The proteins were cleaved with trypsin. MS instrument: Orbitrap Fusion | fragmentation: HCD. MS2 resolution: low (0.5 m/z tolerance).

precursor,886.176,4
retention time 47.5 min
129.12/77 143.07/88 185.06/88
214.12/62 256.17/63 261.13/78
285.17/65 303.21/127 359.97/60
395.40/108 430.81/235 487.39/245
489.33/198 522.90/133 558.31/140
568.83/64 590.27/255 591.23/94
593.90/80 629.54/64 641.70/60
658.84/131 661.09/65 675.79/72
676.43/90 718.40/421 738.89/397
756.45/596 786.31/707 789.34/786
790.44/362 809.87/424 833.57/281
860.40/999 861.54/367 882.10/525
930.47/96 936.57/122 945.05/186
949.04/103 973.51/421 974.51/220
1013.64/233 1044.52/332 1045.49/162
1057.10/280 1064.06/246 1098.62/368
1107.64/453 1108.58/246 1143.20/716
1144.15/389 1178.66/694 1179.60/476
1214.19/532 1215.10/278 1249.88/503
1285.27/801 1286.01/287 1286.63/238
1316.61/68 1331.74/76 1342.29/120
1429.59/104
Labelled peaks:
mz,ion
860.40,y8
1285.27,b24^2
789.34,y7
1143.20,b20^2
786.31,b21^3
1178.66,b21^2
1214.19,b22^2
1249.88,b23^2
1107.64,b19^2
809.87,b22^3
973.51,y9
718.40,y6
738.89,b19^3
1098.62,b19-H2O^2 or y11-NH3
861.54,y8+i
790.44,y7+i
1044.52,y10
833.57,b23^3
1057.10,y21^2
590.27,y5
1064.06,b18^2
487.39,y9^2
430.81,y8^2
1013.64,y20^2
974.51,y9+i
489.33,y4
945.05,y19^2
1045.49,y10+i
558.31,y11^2
522.90,y10^2
658.84,b11^2
303.21,y2
395.40,y7^2
1429.59,b12
949.04,b16^2
591.23,y5+i
593.90,y12^2
261.13,b2
129.12,y1-H2O
1316.61,b11
285.17,y2-H2O
629.54,y13^2
359.97,y6^2
Shortlist:
1. MEAERLAQMQQLSHQDDDSAAAAALAAQTGERK | 99%
PTMs: none
Molecular formula: C143H237N47O54S2
Observed mass: 3540.675 Da
Order not fixed by the main ion series: M1-E2, A3-Q11, Q15-D16, G30-E31, R32-K33